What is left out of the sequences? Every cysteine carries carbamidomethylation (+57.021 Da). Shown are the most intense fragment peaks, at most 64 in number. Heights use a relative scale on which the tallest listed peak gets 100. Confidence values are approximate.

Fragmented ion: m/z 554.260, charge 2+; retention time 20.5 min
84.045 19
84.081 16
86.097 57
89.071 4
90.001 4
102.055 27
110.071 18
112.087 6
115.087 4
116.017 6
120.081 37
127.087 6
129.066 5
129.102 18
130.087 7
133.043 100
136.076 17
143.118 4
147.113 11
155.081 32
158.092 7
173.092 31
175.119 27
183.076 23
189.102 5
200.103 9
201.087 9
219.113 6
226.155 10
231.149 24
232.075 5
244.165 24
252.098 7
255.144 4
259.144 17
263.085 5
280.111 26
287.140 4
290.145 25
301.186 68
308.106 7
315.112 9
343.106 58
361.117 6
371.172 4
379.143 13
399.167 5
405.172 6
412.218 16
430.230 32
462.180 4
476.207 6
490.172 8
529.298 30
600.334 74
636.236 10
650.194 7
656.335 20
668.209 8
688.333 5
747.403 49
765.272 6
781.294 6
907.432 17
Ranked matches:
1) EACFAVEGPK | 99%
Elemental formula: C48H74N12O16S; Monoisotopic mass: 1106.5066 Da; Matched intensity: 69%; Backbone bonds with an ion: 8 of 9; Organism: Bos taurus; Observed mass: 1106.505 Da; Residues whose order the peaks leave open: E1-A2
Matched peaks:
E-H2O immonium 84.045
K-NH3 immonium 84.081
a1 102.055
F immonium 120.081
int GP-CO 127.087
y1-H2O 129.102
y1-NH3 130.087
C(cam) immonium 133.043
y1 147.113
int GP 155.081
a2 173.092
b2-H2O 183.076
b2 201.087
int FA 219.113
y2-H2O 226.155
int AC 232.075
y2 244.165
int CF-CO 280.111
y3 301.186
int CF 308.106
b3-H2O 343.106
b3 361.117
int ACF 379.143
y4-H2O 412.218
y4 430.230
b4-H2O 490.172
y5 529.298
y6 600.334
y7 747.403
y8 907.432

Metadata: Organism of origin: Plasmodium falciparum 3D7. Recorded for this sample: material: asexual blood-stage parasites (saponin-isolated); extract: anti-HA immunoprecipitate. Digestion: trypsin. MS instrument: Q Exactive HF | fragmentation: HCD.